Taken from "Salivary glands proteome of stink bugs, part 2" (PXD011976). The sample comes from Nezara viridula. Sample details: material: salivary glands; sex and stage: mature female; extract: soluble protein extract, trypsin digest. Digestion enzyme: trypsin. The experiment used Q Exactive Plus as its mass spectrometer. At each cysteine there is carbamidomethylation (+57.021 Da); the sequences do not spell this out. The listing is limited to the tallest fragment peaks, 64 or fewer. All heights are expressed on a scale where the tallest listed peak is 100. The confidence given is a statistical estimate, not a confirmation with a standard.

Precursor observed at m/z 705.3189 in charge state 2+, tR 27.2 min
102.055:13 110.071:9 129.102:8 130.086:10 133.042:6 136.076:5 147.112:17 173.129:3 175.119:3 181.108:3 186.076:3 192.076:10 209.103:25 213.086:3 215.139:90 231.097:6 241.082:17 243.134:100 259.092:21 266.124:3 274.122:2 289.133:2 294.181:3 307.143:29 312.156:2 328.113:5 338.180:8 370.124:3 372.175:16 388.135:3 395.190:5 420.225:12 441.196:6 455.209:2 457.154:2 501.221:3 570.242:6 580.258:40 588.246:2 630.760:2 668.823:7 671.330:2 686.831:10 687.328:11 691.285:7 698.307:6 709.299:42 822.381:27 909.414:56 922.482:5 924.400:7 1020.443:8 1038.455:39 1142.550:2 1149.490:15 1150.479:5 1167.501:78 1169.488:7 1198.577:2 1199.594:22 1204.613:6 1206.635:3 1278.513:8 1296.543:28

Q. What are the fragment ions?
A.
b2	243.13
a2	215.14
y9	1167.50
y7	909.41
y5	709.30
y4	580.26
y8	1038.46
y2	307.14
y10	1296.54
y6	822.38
internal-EE	259.09
internal-EE-H2O	241.08
y1	147.11
b3	372.18
y9-H2O	1149.49
imm(E)	102.06
y3	420.23
y1-NH3	130.09
y1-H2O	129.10
y8-H2O	1020.44
y5-H2O	691.29
b5-H2O	570.24
internal-EE-CO	231.10
imm(C(cam))	133.04
y9-NH3	1150.48
internal-EEE	388.14
b4	501.22
internal-EEE-H2O	370.12
b5	588.25
y2-H2O	289.13
internal-CL	274.12
y7(2+)	455.21

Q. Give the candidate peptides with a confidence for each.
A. IEEESLECLCK
Confidence: 99%

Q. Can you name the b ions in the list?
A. b2, b3, b4 and b5.